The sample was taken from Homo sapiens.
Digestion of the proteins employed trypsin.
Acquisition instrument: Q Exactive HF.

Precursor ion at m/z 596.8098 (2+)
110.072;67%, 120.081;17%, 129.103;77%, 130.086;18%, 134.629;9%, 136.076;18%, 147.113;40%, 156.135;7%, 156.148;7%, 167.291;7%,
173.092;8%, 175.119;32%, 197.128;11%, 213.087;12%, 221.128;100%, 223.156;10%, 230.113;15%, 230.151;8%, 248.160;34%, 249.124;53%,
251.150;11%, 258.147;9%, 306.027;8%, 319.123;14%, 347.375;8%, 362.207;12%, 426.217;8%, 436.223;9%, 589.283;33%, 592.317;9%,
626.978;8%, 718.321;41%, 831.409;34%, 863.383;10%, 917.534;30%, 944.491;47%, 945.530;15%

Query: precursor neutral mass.
Computed: 1191.605 Da. Method: (m/z − 1.00728) × 2.

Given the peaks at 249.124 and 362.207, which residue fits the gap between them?
The interval measures 113.083 and matches leucine or isoleucine (L/I), residue mass 113.084.

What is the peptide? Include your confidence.
  TFLLEYHNR (0.99)

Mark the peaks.
175.119 = y1 +R | 426.217 = y3 +HN | 589.283 = y4 +Y | 718.321 = y5 +E | 831.409 = y6 +L | 944.491 = y7 +L | 249.124 = b2 +TF | 362.207 = b3 +L | 221.128 = a2 | 110.072 = Imm-H | 120.081 = Imm-F | 136.076 = Imm-Y

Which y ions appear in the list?
y1, y3, y4, y5, y6 and y7.

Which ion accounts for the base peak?
It is a2 at m/z 221.128: the first 2 residues (TF), charge 1+, minus CO.

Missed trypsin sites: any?
No.

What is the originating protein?
Sorting nexin-6 (SNX6, Q9UNH7), residues 215 to 223.